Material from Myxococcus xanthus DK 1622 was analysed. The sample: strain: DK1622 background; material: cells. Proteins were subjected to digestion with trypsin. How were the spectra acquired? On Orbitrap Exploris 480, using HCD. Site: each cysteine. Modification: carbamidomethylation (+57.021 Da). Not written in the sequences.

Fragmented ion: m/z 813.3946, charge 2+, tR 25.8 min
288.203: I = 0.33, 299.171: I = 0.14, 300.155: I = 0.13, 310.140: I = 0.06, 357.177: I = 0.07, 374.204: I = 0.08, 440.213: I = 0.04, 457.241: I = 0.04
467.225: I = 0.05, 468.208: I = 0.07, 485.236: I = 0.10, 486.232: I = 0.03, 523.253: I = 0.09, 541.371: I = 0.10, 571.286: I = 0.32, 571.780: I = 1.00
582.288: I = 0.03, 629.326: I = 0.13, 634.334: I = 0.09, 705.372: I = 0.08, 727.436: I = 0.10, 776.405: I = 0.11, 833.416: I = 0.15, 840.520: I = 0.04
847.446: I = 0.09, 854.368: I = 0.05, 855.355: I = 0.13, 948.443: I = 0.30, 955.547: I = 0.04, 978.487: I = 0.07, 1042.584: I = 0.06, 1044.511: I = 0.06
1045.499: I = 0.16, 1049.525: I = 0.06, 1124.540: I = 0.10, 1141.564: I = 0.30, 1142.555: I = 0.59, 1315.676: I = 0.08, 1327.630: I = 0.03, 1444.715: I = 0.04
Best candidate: GELGQPPNGFPEDLR (0.90)
Elemental formula: C71H108N20O24
Monoisotopic mass: 1624.7845 Da
Explained intensity: 36%
Bond coverage: 7 of 14
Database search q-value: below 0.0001
Species: Myxococcus xanthus
Assigned peaks: {"y2": 288.203, "LGQ internal": 299.171, "b3": 300.155, "b4": 357.177, "a5": 457.241, "b5-H2O": 467.225, "b5-NH3": 468.208, "b5": 485.236, "y10^2+": 571.286, "b6": 582.288, "y5": 629.326, "y7": 833.416, "y9": 1044.511, "y10-NH3": 1124.540, "y10": 1141.564}